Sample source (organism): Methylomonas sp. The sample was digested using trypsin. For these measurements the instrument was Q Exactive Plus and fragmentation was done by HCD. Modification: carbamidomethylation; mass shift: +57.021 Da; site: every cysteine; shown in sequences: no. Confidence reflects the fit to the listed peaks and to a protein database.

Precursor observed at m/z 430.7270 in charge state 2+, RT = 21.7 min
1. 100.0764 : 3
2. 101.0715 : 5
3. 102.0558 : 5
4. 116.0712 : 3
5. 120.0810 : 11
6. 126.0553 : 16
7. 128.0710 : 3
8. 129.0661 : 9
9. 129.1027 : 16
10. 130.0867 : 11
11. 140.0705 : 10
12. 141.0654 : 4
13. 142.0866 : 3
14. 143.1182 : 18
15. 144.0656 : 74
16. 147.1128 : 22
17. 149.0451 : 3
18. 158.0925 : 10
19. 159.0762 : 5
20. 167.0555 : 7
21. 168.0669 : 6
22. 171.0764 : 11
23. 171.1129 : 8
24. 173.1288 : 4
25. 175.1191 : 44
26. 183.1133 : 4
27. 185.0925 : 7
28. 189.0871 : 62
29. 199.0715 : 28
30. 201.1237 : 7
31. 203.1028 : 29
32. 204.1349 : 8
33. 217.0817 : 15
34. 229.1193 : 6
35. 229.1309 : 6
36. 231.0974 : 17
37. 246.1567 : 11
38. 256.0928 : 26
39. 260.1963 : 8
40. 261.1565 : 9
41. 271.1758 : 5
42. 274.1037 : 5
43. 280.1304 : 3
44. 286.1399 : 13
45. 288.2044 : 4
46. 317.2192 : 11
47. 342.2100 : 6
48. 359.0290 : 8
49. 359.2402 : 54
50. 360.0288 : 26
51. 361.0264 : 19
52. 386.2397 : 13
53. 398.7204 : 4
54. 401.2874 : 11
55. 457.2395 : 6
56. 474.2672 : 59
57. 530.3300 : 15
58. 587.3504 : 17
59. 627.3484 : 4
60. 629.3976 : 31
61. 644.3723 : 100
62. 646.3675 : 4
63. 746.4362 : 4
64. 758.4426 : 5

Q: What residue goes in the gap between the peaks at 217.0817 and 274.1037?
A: Here the gap is 57.0220, a match for glycine (G) with its residue mass of 57.0215.

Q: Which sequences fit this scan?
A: DTGLDLAR
How sure: very high
Lower-ranked matches: none close

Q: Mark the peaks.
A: 644.37 is y6, 189.09 is a2, 474.27 is y4, 359.24 is y3, 175.12 is y1, 199.07 is b2-H2O, 256.09 is b3-H2O, 143.12 is internal GL-CO, 587.35 is y5, 217.08 is b2, 286.14 is internal GLD, 246.16 is y2, 158.09 is y1-NH3, 171.11 is internal GL, 201.12 is internal LD-CO, 229.12 is internal LD, 229.13 is y2-NH3, 342.21 is y3-NH3, 457.24 is y4-NH3, 159.08 is internal TG, 274.10 is b3, 141.07 is internal TG-H2O, 627.35 is y6-NH3
Likely co-fragmented peptide: TEVELLR/2 at m/z 430.25, with 231.10 is b2, 288.20 is y2, 401.29 is y3, 530.33 is y4, 629.40 is y5, 758.44 is y6